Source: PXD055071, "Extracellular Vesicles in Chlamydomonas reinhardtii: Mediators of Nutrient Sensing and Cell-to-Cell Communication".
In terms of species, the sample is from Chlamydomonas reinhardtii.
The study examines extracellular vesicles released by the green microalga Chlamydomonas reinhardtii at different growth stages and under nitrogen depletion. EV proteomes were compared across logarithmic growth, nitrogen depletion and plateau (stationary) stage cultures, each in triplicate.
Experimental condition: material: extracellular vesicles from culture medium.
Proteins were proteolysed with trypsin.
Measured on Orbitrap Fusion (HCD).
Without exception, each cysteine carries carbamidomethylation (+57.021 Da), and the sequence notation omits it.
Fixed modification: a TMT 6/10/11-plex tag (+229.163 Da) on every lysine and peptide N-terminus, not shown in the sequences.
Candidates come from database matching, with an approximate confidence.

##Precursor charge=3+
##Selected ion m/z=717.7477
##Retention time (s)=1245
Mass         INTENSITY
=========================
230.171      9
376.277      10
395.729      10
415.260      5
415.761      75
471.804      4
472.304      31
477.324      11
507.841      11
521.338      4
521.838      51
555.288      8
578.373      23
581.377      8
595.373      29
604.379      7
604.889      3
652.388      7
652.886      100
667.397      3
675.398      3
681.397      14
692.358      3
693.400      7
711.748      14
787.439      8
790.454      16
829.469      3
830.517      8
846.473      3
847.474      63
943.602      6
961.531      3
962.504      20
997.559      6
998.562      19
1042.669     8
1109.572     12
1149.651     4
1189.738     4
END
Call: KQDIVFN(deam)GPDTTK
Confidence: almost certain, 99%
PTMs: deamidation on N7
Chemical formula: C88[13C]12H162N19[15N]3O29
Theoretical neutral mass: 2150.2192 Da
Mass error: +1.0 ppm
Backbone bonds with an ion: 10 of 12
Protein: 4Fe-4S ferredoxin-type domain-containing protein (CHLRE_03g204450v5, A0A2K3DZ46)
Order taken from the database: K1-D3
Ion assignments: 376.277: y1 +K, 477.324: y2 +T, 578.373: y3 +T, 693.400: y4 +D, 790.454: y5 +P, 395.729: y5++, 847.474: y6 +G, 962.504: y7 +N(deam), 1109.572: y8 +F, 555.288: y8++, 830.517: b3 +KQD, 415.761: b3++, 943.602: b4 +I, 472.304: b4++, 1042.669: b5 +V, 521.838: b5++, 1189.738: b6 +F, 595.373: b6++, 652.886: b7++ +N(deam), 681.397: b8++ +G, 787.439: b10++ +PD, 829.469: y6-H2O, 711.748: precursor-H2O+++, 230.171: intact tag